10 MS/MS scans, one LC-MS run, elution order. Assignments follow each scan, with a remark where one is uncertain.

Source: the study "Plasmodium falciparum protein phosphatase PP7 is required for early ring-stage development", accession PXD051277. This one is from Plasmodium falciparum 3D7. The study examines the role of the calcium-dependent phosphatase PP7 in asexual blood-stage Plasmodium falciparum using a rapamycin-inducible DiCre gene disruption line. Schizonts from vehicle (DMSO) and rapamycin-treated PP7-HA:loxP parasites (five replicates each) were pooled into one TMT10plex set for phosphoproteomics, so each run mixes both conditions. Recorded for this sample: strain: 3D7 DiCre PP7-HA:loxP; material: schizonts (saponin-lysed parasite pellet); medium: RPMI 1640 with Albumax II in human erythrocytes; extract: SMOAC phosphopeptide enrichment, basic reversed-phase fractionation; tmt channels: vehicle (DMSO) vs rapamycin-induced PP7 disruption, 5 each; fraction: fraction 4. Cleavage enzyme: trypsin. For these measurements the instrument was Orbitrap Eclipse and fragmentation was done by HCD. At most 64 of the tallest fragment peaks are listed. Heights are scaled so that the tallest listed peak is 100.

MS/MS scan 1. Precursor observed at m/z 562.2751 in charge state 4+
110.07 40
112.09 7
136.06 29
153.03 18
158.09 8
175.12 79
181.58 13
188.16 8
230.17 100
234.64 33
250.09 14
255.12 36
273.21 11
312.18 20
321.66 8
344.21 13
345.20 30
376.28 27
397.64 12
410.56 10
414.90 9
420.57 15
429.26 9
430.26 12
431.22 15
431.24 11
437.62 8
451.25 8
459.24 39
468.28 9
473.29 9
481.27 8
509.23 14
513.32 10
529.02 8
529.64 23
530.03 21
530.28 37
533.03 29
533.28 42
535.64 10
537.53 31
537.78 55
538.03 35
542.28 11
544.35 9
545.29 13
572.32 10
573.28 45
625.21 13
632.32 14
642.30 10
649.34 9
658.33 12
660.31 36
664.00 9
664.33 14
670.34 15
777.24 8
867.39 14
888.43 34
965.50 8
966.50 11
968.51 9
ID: (tmt)-DNNSIDK(tmt)S(ph)SYDRHR via the M+1 peak (uncertain); (tmt)-DNNSIDK(tmt)SS(ph)YDRHR via the M+1 peak (uncertain); (tmt)-DNNSIDK(tmt)SSY(ph)DRHR via the M+1 peak (outside chance)
The doubt is over which residue is modified.
Protein's organism: Plasmodium falciparum
Explained peaks for the first candidate:
ion	m/z
H immonium	110.07
R-NH3 immonium	112.09
y1-NH3	158.09
y1	175.12
cleaved tag	230.17
y3++	234.64
y2	312.18
b1	345.20
a2	431.24
y3-NH3	451.25
b2	459.24
y3	468.28
precursor-H3PO4++++	537.53
precursor-H3PO4++++ 13C	537.78
precursor-H3PO4++++ 13C2	538.03
a3	545.29
b3	573.28
a4	632.32
b4-H2O	642.30
b4	660.31
b6	888.43

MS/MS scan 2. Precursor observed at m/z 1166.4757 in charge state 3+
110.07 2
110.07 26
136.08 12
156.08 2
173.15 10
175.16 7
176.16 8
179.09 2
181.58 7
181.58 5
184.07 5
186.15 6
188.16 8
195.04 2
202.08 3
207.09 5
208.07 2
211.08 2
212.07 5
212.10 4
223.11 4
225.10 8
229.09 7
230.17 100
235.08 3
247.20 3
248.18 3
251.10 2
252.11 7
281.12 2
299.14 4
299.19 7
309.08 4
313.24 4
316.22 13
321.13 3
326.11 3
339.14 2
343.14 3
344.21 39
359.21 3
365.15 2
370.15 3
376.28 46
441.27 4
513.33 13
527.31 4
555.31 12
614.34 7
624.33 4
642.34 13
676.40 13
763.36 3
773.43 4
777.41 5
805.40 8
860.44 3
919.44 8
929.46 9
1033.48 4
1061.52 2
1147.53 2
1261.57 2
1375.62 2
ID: (tmt)-NPNSYNNNNNMNSYYS(ph)HNSS(ph)DYHK(tmt) via the M+1 peak (outside chance); (tmt)-NPNSYNNNNNMNSYY(ph)SHNSS(ph)DYHK(tmt) via the M+1 peak (outside chance); (tmt)-NPNSYNNNNNMNSY(ph)YSHNSS(ph)DYHK(tmt) via the M+1 peak (outside chance); (tmt)-NPNSYNNNNNMNS(ph)YYSHNSS(ph)DYHK(tmt) via the M+1 peak (outside chance)
The doubt is over which residue is modified.
Explained peaks for the first candidate:
ion	m/z
H immonium	110.07
Y immonium	136.08
internal NS-H2O	184.07
internal NS	202.08
internal PN	212.10
internal SY-CO	223.11
internal NN	229.09
cleaved tag	230.17
internal SY	251.10
internal HN	252.11
internal PNS-H2O	281.12
internal PNS	299.14
a1	316.22
internal HNS-H2O	321.13
internal HNS	339.14
internal NNN	343.14
b1	344.21
internal NSY	365.15
y1	376.28
b2	441.27
y2	513.33
a3	527.31
b3	555.31
a4	614.34
b4-H2O	624.33
b4	642.34
y3	676.40
a5	777.41
b5	805.40
y5-H3PO4	860.44
b6	919.44
b7	1033.48
y7-H3PO4	1061.52
b8	1147.53
b9	1261.57
b10	1375.62

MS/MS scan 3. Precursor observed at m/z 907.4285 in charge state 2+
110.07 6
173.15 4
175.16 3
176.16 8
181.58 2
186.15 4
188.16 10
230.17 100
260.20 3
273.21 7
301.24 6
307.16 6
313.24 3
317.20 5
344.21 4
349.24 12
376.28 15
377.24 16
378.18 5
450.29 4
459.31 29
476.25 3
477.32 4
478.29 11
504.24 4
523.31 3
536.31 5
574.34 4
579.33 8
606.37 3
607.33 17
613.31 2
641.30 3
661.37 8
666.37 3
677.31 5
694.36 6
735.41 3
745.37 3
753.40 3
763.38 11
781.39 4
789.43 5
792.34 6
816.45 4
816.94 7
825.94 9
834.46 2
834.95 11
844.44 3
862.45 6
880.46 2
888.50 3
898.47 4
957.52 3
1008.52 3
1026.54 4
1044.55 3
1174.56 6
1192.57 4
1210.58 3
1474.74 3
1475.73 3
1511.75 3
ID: (tmt)-FTESSVQS(ph)DM(ox)K(tmt) via the M+1 peak (secure)
Backbone bonds with an ion: 9 of 10 | Protein's organism: Plasmodium falciparum | Residues the ladder does not order: S8-D9
Explained peaks:
ion	m/z
cleaved tag	230.17
a1	349.24
y1	376.28
b1	377.24
a2	450.29
y2-CH4SO	459.31
b2	478.29
y2	523.31
y3-CH4SO	574.34
a3	579.33
b3	607.33
a4	666.37
b4	694.36
a5	753.40
b5-H2O	763.38
b5	781.39
b6-H2O	862.45
b6	880.46
b7	1008.52
b9-H3PO4	1192.57

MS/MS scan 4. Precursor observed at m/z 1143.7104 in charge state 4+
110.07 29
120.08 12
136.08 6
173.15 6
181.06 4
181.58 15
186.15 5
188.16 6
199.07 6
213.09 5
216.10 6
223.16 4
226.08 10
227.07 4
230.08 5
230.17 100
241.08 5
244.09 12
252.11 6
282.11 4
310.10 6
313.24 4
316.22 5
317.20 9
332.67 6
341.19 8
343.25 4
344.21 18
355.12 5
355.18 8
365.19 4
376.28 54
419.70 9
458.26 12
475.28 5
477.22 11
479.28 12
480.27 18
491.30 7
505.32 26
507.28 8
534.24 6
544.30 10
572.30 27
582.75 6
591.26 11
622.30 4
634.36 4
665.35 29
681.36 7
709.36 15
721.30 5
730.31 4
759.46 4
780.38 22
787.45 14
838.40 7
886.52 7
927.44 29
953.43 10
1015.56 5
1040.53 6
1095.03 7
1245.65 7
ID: (tmt)-NNNHEDNNYNC(cam)YQNHLC(cam)GNES(ph)EEENEIFDC(cam)EK(tmt) via the M+1 peak (outside chance); (tmt)-NNNHEDNNY(ph)NC(cam)YQNHLC(cam)GNESEEENEIFDC(cam)EK(tmt) via the M+1 peak (outside chance); (tmt)-NNNHEDNNYNC(cam)Y(ph)QNHLC(cam)GNESEEENEIFDC(cam)EK(tmt) via the M+1 peak (outside chance); (tmt)-NNNHEDNNYN(deam)C(cam)Y(ph)QNHLC(cam)GNESEEENEIFDC(cam)EK(tmt) (outside chance)
Explained peaks for the first candidate:
ion	m/z
H immonium	110.07
F immonium	120.08
Y immonium	136.08
internal NE-CO	216.10
internal NE-H2O	226.08
internal DN	230.08
cleaved tag	230.17
internal NE	244.09
internal NH	252.11
a1	316.22
b1	344.21
b4++	355.18
internal NHL	365.19
y1	376.28
b5++	419.70
b2	458.26
b6++	477.22
y2	505.32
b7++	534.24
a3	544.30
b3	572.30
b8-NH3++	582.75
b8++	591.26
y3	665.35
a4	681.36
b4	709.36
b10-NH3++	721.30
y4	780.38
b5	838.40
y5	927.44
b6	953.43
y6	1040.53

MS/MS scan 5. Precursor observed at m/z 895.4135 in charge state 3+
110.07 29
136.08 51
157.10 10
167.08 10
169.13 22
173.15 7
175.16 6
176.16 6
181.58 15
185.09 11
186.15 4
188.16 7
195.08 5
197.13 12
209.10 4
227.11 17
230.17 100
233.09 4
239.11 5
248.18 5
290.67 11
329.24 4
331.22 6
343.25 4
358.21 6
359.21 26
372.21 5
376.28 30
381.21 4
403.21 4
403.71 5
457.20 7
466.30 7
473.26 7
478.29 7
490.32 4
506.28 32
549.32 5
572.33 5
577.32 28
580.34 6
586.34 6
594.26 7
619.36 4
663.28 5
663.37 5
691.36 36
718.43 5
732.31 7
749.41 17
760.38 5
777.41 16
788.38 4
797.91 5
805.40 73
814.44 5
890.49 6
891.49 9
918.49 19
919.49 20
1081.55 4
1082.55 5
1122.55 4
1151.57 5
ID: (tmt)-EFANNIYSSPSPVLSSS(ph)HTEHA via the M+1 peak (uncertain); (tmt)-EFANNIYSSPSPVLSS(ph)SHTEHA via the M+1 peak (outside chance); (tmt)-EFANNIYSSPSPVLS(ph)SSHTEHA via the M+1 peak (outside chance); (tmt)-EFANNIYSS(ph)PSPVLSSSHTEHA via the M+1 peak (outside chance)
The doubt is over which residue is modified.
Protein's organism: Plasmodium falciparum
Explained peaks for the first candidate:
ion	m/z
H immonium	110.07
Y immonium	136.08
internal SP-CO	157.10
internal SP-H2O	167.08
internal PV-CO	169.13
internal SP	185.09
internal PV	197.13
y2-H2O	209.10
y2	227.11
cleaved tag	230.17
internal HT	239.11
a1	331.22
b1	359.21
internal PSPV	381.21
y4	457.20
a2	478.29
b2	506.28
a3	549.32
b3	577.32
y5	594.26
y6-H3PO4	663.28
a4	663.37
b4	691.36
a5	777.41
b5-NH3	788.38
b5	805.40
a6	890.49
a6 13C	891.49
b6	918.49
b6 13C	919.49
b7	1081.55
b7 13C	1082.55
b8-NH3	1151.57

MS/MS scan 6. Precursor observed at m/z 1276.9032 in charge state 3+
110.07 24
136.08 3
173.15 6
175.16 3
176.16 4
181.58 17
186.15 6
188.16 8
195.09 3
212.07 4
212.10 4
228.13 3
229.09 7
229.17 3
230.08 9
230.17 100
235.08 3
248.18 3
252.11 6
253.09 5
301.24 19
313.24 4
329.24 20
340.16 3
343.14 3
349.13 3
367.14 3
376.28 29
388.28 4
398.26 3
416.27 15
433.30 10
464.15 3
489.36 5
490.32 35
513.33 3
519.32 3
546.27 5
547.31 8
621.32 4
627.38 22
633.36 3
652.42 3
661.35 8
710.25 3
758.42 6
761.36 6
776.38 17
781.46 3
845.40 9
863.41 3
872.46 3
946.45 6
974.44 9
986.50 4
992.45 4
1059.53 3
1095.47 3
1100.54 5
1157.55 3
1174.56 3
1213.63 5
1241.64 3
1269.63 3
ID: (tmt)-VSMNDS(ph)ELS(ph)LNNHDNNNDVIINNNMHGGK(tmt) via the M+1 peak (probable)
Backbone bonds with an ion: 14 of 28 | Protein's organism: Plasmodium falciparum | Residues the ladder does not order: S6-I20
Explained peaks:
ion	m/z
H immonium	110.07
internal HG	195.09
internal LN	228.13
internal NN	229.09
internal ND	230.08
cleaved tag	230.17
internal NH	252.11
internal HD	253.09
a1	301.24
b1	329.24
internal NNN	343.14
internal NHD	367.14
y1	376.28
a2	388.28
b2-H2O	398.26
b2	416.27
y2	433.30
y3	490.32
a3	519.32
b3	547.31
y4	627.38
a4	633.36
b4	661.35
y5	758.42
b5	776.38
b6-H3PO4	845.40
y6	872.46
b7-H3PO4	974.44
y7	986.50
y8	1100.54
y9	1213.63

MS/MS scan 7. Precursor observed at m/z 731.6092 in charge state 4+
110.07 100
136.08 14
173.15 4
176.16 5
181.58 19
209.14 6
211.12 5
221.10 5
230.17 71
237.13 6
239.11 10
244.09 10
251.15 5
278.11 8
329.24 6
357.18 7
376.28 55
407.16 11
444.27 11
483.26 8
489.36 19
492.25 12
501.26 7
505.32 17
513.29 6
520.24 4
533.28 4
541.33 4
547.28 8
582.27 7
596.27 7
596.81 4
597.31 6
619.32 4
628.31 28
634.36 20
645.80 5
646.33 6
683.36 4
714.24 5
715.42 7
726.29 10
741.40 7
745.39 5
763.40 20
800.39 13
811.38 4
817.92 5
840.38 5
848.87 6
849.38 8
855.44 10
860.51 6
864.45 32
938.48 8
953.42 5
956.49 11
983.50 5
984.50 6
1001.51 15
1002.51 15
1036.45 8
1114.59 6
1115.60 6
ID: (tmt)-VDS(ph)DINTHVYNEIIHTEEEK(tmt) (secure)
Backbone bonds with an ion: 14 of 19 | Protein's organism: Plasmodium falciparum | Residues the ladder does not order: S3-D4, I5-N6, T7-H8, Y10-E12
Explained peaks:
ion	m/z
H immonium	110.07
Y immonium	136.08
internal HV-CO	209.14
internal TH-CO	211.12
internal TH-H2O	221.10
cleaved tag	230.17
internal HV	237.13
internal TH	239.11
internal NE	244.09
internal IH	251.15
internal YN	278.11
b1	329.24
internal NEI	357.18
y1	376.28
internal YNE	407.16
b2	444.27
y6-H2O++	492.25
y6++	501.26
y2	505.32
b3-H3PO4	513.29
internal YNEI	520.24
b8-H3PO4++	547.28
b8++	596.27
b9-H3PO4++	596.81
b9-H3PO4++ 13C	597.31
b4-H3PO4	628.31
y3	634.36
b9++	645.80
b4	726.29
b5-H3PO4	741.40
y4-H2O	745.39
y4	763.40
b12++	848.87
b12++ 13C	849.38
b6-H3PO4	855.44
y5	864.45
b6	953.42
b7-H3PO4	956.49
y6-H2O	983.50
y6-H2O 13C	984.50
y6	1001.51
y6 13C	1002.51
b7-H2O	1036.45
y7	1114.59
y7 13C	1115.60

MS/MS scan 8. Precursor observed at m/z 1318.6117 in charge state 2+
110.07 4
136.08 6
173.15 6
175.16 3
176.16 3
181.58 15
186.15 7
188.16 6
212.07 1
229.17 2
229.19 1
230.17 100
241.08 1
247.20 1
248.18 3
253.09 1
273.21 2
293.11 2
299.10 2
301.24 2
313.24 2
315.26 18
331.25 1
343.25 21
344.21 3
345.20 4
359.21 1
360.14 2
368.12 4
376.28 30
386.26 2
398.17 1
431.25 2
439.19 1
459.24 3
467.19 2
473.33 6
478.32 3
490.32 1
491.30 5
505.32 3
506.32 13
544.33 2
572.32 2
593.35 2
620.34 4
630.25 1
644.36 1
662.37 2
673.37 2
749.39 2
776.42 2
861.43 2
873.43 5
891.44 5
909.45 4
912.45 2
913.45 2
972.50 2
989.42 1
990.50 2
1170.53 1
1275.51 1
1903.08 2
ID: (tmt)-IYSS(ph)NDVYLTEEYEEDK(tmt) via the M+1 peak (probable); (tmt)-IYSSNDVY(ph)LTEEYEEDK(tmt) via the M+1 peak (outside chance)
The doubt is over which residue is modified.
Backbone bonds with an ion: 10 of 16 | Protein's organism: Plasmodium falciparum | Residues the ladder does not order: S4-D6, V7-T10
Explained peaks for the first candidate:
ion	m/z
Y immonium	136.08
cleaved tag	230.17
a1	315.26
b1	343.25
internal TEE	360.14
y1	376.28
a2	478.32
y2	491.30
b2	506.32
b3	593.35
y3	620.34
b4-H3PO4	662.37
y4	749.39
b5-H3PO4	776.42
b6-H3PO4	891.44
y5	912.45
y5 13C	913.45
b6	989.42
b7-H3PO4	990.50
y7	1170.53

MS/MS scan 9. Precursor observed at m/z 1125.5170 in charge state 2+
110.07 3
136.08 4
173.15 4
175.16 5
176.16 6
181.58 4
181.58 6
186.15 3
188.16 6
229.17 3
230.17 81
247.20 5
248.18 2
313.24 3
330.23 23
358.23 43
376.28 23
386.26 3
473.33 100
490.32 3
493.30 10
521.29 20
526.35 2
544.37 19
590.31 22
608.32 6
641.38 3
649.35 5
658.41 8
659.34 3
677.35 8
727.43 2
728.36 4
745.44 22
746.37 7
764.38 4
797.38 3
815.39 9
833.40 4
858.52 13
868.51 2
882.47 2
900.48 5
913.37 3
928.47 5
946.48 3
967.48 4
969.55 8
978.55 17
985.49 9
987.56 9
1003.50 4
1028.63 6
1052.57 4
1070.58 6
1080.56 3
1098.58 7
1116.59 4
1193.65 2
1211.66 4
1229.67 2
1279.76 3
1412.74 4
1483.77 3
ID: (tmt)-QYSS(ph)S(ph)S(ph)LGIISNAPK(tmt) (favoured); (tmt)-QYS(ph)SS(ph)S(ph)LGIISNAPK(tmt) (outside chance)
The doubt is over which residue is modified.
Explained peaks for the first candidate:
ion	m/z
Y immonium	136.08
cleaved tag	230.17
a1	330.23
b1	358.23
y1	376.28
y2	473.33
a2	493.30
b2	521.29
y3-H2O	526.35
y3	544.37
b3-H2O	590.31
b3	608.32
y4-NH3	641.38
y4	658.41
b4-H3PO4	677.35
y5-H2O	727.43
y5	745.44
y6	858.52
y8	1028.63

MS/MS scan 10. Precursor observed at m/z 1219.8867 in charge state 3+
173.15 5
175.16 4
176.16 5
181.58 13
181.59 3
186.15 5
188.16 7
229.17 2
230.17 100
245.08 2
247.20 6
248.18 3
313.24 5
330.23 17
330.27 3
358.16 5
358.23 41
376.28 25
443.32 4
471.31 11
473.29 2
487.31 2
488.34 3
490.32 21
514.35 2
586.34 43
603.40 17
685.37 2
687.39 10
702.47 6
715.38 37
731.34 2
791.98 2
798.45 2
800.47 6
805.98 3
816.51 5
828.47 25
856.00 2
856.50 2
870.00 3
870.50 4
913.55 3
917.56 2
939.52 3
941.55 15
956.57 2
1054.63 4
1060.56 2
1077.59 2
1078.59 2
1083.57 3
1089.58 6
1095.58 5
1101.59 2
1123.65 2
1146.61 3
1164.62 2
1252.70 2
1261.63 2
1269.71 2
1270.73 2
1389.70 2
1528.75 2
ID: (tmt)-QIDEIIIS(ph)EK(tmt)ES(ph)S(ph)QDS(ph)C(cam)TNVLNK(tmt) (probable)
Backbone bonds with an ion: 14 of 22 | Protein's organism: Plasmodium falciparum | Residues the ladder does not order: S8-S16
Explained peaks:
ion	m/z
cleaved tag	230.17
internal DE	245.08
a1	330.23
internal IDE	358.16
b1	358.23
y1	376.28
a2	443.32
b2	471.31
y2-NH3	473.29
internal EK(tmt)	487.31
y2	490.32
b3	586.34
y3	603.40
a4	687.39
y4	702.47
b4	715.38
a5	800.47
y5	816.51
b5	828.47
b11-H3PO4++	870.00
b11-H3PO4++ 13C	870.50
a6	913.55
y6	917.56
b6	941.55
b7	1054.63
y7-NH3	1060.56
y7	1077.59
y7 13C	1078.59
b8-H3PO4	1123.65
y8-H3PO4	1146.61
b9-H3PO4	1252.70
y9-H3PO4	1261.63
y10-H3PO4	1389.70